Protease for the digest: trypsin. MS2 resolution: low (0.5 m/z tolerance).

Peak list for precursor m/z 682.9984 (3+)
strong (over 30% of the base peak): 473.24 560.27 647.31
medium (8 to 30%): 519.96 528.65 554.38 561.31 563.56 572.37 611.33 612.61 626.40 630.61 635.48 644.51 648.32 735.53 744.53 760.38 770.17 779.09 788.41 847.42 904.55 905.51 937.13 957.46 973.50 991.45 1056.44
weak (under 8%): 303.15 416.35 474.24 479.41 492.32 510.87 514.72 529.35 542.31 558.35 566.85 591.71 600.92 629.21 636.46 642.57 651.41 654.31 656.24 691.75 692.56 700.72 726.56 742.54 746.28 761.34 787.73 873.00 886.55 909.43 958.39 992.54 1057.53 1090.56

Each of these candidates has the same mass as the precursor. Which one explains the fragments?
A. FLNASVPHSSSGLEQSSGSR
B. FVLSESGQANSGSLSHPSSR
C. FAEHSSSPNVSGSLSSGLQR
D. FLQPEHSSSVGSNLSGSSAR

Answer: C (FAEHSSSPNVSGSLSSGLQR).

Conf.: near certain, 99%
Ions assigned:
303.15: y2
416.35: y3
473.24: y4
474.24: y4 13C
528.65: b10++
542.31: y5-H2O
560.27: y5
561.31: y5 13C
572.37: b11++
600.92: b12++
635.48: b13-H2O++
644.51: b13++
647.31: y6
648.32: y6 13C
651.41: y13++
700.72: b14++
735.53: b15-H2O++
744.53: b15++
746.28: b7
760.38: y7
761.34: y7 13C
787.73: b16++
847.42: y8
873.00: b18++
904.55: y9
905.51: y9 13C
937.13: b19++
957.46: b9
958.39: b9 13C
973.50: y10-H2O
991.45: y10
992.54: y10 13C
1056.44: b10
1057.53: b10 13C
1090.56: y11